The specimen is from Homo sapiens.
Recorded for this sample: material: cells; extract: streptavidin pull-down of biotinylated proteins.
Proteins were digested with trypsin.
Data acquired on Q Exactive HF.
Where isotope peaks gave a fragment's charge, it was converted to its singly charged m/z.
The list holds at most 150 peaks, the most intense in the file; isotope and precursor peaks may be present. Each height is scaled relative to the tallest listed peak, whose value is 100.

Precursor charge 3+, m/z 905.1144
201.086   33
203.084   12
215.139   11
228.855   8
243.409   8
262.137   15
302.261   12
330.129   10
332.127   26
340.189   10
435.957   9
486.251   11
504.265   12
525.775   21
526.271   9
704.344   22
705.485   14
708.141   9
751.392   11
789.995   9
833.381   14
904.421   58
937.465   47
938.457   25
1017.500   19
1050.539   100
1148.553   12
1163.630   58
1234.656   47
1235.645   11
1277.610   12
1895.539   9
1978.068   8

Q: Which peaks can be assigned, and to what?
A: int(EA) 201.086; int(AM) 203.084; y2 262.137; int(EAE) 330.129; int(MAE) 332.127; y4-H2O 486.251; y4 504.265; y6 704.344; b7 751.392; y7 833.381; b9 937.465; y9 1017.500; b10 1050.539; y10 1148.553; b11 1163.630; b12 1234.656; y11 1277.610

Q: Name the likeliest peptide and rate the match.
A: IPSNPLEADILAMAEMIAEAEELDK (almost certain, 98%)

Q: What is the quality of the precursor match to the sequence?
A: The error is -0.9 ppm relative to the theoretical m/z of 905.1152.

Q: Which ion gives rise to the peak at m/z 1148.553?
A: That peak, m/z 1148.553, is y10: the last 10 residues (MIAEAEELDK), charge 1+.

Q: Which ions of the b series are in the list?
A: b7, b9, b10, b11 and b12.

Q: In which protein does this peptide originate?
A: Zinc finger MYM-type protein 3 (ZMYM3, Q14202), residues 923 to 947.